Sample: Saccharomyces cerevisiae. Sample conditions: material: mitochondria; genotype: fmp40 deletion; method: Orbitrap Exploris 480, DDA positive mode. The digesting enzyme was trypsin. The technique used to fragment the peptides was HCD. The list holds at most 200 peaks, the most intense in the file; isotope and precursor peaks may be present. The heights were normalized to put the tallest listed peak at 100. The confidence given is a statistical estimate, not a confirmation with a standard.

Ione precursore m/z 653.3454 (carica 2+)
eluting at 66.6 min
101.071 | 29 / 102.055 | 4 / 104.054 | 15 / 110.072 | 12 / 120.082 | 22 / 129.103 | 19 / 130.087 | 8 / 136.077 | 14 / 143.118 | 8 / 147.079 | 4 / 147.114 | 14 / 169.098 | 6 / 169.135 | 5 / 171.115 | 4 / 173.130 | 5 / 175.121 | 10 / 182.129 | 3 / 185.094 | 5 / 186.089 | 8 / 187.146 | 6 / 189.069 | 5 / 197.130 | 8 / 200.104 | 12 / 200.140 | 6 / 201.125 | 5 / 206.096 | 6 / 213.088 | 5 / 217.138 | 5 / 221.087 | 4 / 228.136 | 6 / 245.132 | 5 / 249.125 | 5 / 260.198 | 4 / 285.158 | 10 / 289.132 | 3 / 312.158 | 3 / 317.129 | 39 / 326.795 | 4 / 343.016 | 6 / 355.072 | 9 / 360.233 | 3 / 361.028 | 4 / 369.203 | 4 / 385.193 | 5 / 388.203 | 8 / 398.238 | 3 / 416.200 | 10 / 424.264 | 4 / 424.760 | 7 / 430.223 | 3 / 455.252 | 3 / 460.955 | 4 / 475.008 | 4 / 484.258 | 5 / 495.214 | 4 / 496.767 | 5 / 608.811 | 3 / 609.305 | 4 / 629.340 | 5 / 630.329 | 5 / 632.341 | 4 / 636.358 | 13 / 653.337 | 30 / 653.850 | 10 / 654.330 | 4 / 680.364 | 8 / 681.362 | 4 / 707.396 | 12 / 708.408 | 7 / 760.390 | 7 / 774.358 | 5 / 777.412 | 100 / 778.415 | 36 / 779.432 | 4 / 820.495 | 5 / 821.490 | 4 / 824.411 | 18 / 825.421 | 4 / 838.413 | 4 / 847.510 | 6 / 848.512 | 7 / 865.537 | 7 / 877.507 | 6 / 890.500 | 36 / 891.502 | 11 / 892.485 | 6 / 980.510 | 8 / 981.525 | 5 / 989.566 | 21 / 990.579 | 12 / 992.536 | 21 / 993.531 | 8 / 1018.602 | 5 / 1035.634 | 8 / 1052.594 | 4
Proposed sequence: MGQVLPFNMIR - confident
Molecular formula: C58H96N16O14S2 | Backbone bonds with an ion: 6 of 10 | Protein: Meiotic sister-chromatid recombination protein 6, mitochondrial (MSC6, Q08818) | Neutral mass: 1304.676 Da | Order taken from the database: M1-G2, F7-I10
Annotation: 175.121 = y1, 680.364 = y5, 777.412 = y6, 890.500 = y7, 989.566 = y8, 189.069 = b2, 317.129 = b3, 416.200 = b4, 760.390 = y6-NH3, 609.305 = b6-NH3, 289.132 = a3, 388.203 = a4, 285.158 = internal GQV, 101.071 = imm. Q, 104.054 = imm. M, 120.082 = imm. F, 681.362 = y5 13C, 778.415 = y6 13C, 891.502 = y7 13C